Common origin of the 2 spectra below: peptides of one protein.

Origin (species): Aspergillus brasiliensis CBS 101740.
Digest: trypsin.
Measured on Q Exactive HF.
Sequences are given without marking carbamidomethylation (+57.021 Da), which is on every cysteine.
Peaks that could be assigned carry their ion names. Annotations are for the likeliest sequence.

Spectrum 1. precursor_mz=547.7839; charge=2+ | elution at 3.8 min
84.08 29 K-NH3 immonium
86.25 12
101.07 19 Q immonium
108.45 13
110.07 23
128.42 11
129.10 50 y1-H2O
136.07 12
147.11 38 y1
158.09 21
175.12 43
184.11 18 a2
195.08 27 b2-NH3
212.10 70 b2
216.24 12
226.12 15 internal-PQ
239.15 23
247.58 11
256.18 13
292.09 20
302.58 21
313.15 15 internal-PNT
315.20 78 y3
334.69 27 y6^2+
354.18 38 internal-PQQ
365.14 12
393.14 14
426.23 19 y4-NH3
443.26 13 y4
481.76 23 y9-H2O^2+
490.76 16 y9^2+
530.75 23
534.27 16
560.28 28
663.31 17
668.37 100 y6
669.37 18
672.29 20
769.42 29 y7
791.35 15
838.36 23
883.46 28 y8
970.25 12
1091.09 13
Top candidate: NPNTPQQPAK
Estimated probability: 99%

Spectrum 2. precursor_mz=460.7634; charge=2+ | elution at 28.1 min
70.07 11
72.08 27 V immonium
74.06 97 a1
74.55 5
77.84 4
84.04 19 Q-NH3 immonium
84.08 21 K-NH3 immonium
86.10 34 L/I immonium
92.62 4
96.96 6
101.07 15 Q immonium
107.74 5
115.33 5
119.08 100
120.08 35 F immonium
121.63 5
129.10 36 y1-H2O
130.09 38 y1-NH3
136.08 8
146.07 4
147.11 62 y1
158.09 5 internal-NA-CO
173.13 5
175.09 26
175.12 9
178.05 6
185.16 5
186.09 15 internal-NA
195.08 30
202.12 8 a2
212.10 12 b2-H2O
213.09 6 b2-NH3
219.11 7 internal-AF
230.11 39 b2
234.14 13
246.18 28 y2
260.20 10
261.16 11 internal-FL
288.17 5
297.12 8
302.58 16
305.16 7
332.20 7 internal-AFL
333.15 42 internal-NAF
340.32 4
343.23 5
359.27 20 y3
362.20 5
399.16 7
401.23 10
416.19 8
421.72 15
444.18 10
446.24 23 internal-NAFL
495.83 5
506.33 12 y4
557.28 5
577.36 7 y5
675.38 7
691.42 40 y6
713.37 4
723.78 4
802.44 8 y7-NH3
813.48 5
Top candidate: TQNAFLVK
Estimated probability: 99%

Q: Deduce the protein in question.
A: Ribosomal eL28/Mak16 domain-containing protein (ASPBRDRAFT_198802, A0A1L9UC31).

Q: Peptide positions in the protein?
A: TQNAFLVK (16-23), NPNTPQQPAK (72-81).

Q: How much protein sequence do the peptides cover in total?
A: Out of 153 residues, 18; that is 12%.